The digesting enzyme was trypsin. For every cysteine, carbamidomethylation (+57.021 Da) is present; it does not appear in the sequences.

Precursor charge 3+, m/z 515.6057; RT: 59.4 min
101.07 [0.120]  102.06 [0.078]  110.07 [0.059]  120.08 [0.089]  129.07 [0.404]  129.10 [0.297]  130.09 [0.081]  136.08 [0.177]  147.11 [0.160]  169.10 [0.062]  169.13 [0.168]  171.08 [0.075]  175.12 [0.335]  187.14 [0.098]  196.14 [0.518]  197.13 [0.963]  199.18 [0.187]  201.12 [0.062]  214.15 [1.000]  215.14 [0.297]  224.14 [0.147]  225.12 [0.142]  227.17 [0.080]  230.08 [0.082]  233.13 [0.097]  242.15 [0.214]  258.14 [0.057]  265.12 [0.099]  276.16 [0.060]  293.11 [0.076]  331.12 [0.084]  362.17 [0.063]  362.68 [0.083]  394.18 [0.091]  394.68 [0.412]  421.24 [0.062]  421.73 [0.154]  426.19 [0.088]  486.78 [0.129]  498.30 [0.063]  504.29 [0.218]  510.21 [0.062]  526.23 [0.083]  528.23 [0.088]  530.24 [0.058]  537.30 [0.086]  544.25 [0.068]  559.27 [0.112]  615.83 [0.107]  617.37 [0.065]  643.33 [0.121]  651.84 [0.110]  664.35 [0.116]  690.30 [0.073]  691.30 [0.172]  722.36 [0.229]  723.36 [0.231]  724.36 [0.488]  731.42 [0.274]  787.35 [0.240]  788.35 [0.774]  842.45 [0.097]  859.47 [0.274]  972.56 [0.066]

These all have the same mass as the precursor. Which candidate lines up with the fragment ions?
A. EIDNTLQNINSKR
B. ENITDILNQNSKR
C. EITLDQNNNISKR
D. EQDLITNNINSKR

A, which is EIDNTLQNINSKR. Series b and y, matched ions: 9 for A, 5 for B, 4 for C and 4 for D.

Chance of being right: 99%
Labelled peaks: y1 (175.12); y4 (504.29); y5 (617.37); y6 (731.42); y7 (859.47); y8 (972.56); y8^2 (486.78); y9^2 (537.30); y11^2 (651.84); y7-17 (842.45); y7-18^2 (421.24); y7-17^2 (421.73); y11-17^2 (643.33); b2-18 (225.12); a1 (102.06); a2 (215.14); internal-DNT (331.12); imm(Q) (101.07)